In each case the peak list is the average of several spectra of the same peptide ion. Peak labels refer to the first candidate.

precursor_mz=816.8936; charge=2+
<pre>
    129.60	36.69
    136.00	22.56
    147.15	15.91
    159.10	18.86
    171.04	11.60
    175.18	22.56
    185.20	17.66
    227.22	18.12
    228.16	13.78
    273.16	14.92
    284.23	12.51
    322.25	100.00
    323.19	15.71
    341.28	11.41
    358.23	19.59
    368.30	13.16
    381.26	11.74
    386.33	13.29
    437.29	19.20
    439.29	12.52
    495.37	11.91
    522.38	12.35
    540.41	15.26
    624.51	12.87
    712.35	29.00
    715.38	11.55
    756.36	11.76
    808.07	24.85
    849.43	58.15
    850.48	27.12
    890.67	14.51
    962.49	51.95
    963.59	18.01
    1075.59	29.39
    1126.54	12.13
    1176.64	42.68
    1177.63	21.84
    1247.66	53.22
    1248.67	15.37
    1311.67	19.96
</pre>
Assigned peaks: 175.18: y1 +R; 322.25: y2 +F; 437.29: y3 +D; 712.35: y5 +C(+57.02)D; 849.43: y6 +H; 962.49: y7 +L; 1075.59: y8 +L; 1176.64: y9 +T; 1247.66: y10 +A; 624.51: y10++; 159.10: b2 +SA; 273.16: b4 +GG; 386.33: b5 +L; 1311.67: b13; 368.30: b5-H2O; 439.29: b6-H2O; 540.41: b7-H2O; 358.23: a5; 808.07: parent-H2O++; 850.48: y6 iso1; 963.59: y7 iso1; 1177.63: y9 iso1; 1248.67: y10 iso1
Candidate peptides: {"SAGGLATLLHC(+57.02)DDFR": "99%"}
Modifications: carbamidomethylation on C11 | Calculated monoisotopic mass: 1631.7726 Da | Explained intensity: 71%

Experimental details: Sample from Zea mays. Fragmented by HCD. Low-resolution MS/MS; allow 0.5 m/z on fragment masses.